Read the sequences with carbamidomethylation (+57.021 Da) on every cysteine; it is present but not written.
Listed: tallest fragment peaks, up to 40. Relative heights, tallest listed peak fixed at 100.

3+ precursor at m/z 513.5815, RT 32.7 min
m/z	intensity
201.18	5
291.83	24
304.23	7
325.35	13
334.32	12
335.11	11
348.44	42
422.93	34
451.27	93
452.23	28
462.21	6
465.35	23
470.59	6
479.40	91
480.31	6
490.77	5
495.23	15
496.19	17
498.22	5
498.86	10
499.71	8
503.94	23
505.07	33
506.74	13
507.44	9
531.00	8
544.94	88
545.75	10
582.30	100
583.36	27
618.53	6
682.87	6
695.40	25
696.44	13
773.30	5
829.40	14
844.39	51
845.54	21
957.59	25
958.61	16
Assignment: KDVEDWAIMFER
Reliability: almost certain
PTMs: none
Elemental formula: C69H103N17O21S
Theoretical neutral mass: 1537.7235 Da
Matched intensity: 74%
Bonds covered: 6 of 11
Residues the ladder does not order: K1-W6
Interpreted peaks:
291.83 → y4 2+
304.23 → y2
348.44 → y5 2+
422.93 → b7 2+
451.27 → y3
452.23 → y3 iso1
479.40 → b8 2+
544.94 → b9 2+
582.30 → y4
583.36 → y4 iso1
618.53 → b10 2+
682.87 → b11 2+
695.40 → y5
696.44 → y5 iso1
773.30 → b6
844.39 → b7
845.54 → b7 iso1
957.59 → b8
958.61 → b8 iso1

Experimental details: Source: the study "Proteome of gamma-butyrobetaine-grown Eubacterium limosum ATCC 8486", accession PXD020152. The sample was obtained from Eubacterium limosum. Sample conditions: strain: ATCC 8486; genome: CP019962.1; material: cells; treatment: gamma-butyrobetaine as growth substrate; dose: 50 mM; medium: defined anaerobic low salt medium. The peptides come from proteins digested with trypsin. Spectrometer: Orbitrap Fusion. Fragment m/z values are accurate only to about 0.5.